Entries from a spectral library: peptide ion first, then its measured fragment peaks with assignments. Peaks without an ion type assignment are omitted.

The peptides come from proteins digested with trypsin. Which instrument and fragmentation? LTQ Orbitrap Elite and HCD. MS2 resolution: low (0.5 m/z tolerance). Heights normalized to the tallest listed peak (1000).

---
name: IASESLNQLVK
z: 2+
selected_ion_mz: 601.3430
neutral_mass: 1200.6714
mass: [129.11,130.16,147.09,157.12,185.20,246.21,254.14,272.20,359.32,383.18,401.24,487.39,500.46,509.53,536.03,592.55,714.49,801.56,802.53,930.62,931.57,999.64,1017.68,1018.69,1088.68,1089.69]
abundance: [42,52,182,555,585,91,44,102,63,57,37,57,234,70,125,172,147,507,175,178,80,44,1000,476,398,216]
ion: ["y1-H2O","y1-NH3","y1","a2","b2","y2","b3-H2O","b3","y3","b4-H2O","b4","y4","y9-H2O++","y9++","y10-H2O++","precursor-H2O++","y6","y7","y7 isotope","y8","y8 isotope","y9-H2O","y9","y9 isotope","y10","y10 isotope"]
How sure: 99%

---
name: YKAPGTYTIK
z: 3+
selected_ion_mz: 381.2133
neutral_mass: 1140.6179
mass: [129.15,136.08,147.09,260.21,275.23,292.15,361.29,363.24,499.30,524.39]
abundance: [863,1000,582,136,142,95,302,156,245,124]
ion: ["y1-H2O","Y immonium","y1","y2","b2-NH3","b2","y3","b3","b5-H2O","y4"]
How sure: 99%

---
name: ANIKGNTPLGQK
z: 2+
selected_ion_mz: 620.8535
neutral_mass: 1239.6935
mass: [129.07,147.09,186.10,299.14,332.21,472.01,528.53,542.34,585.44,611.98,643.52,814.52,815.51,942.56,943.59,1094.65]
abundance: [426,243,666,153,197,595,440,378,202,390,128,1000,404,537,256,120]
ion: ["y1-H2O","y1","b2","b3","y3","y9++","y10++","y5","y11++","precursor-H2O++","y6","y8","y8 isotope","y9","y9 isotope","b11"]
How sure: 99%

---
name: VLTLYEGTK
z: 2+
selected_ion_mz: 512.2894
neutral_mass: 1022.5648
mass: [129.04,136.03,147.13,185.17,213.17,248.11,296.26,305.17,314.22,355.66,406.26,409.27,416.31,434.28,453.83,503.44,597.34,598.31,710.37,711.36,793.44,811.51,812.47,906.65,924.60,925.57]
abundance: [47,40,36,745,325,36,41,129,72,22,35,27,33,109,174,260,289,105,210,70,52,1000,410,65,154,62]
ion: ["y1-H2O","Y immonium","y1","a2","b2","y2","b3-H2O","y3","b3","y6++","y7++","b4-H2O","y4-H2O","y4","y8-H2O++","precursor-H2O++","y5","y5 isotope","y6","y6 isotope","y7-H2O","y7","y7 isotope","y8-H2O","y8","y8 isotope"]
How sure: 99%

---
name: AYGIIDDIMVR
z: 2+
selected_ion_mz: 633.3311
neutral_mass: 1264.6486
mass: [136.05,175.10,207.16,235.11,292.13,377.22,405.24,431.32,490.30,518.32,748.40,749.44,861.51,862.52,974.58,975.58,1031.61,1032.57]
abundance: [315,86,542,260,514,291,208,43,49,188,481,180,1000,340,125,47,661,246]
ion: ["Y immonium","y1","a2","b2","b3","a4","b4 or y3","y7++","a5","y4 or b5","y6","y6 isotope","y7","y7 isotope","y8","y8 isotope","y9","y9 isotope"]
How sure: 99%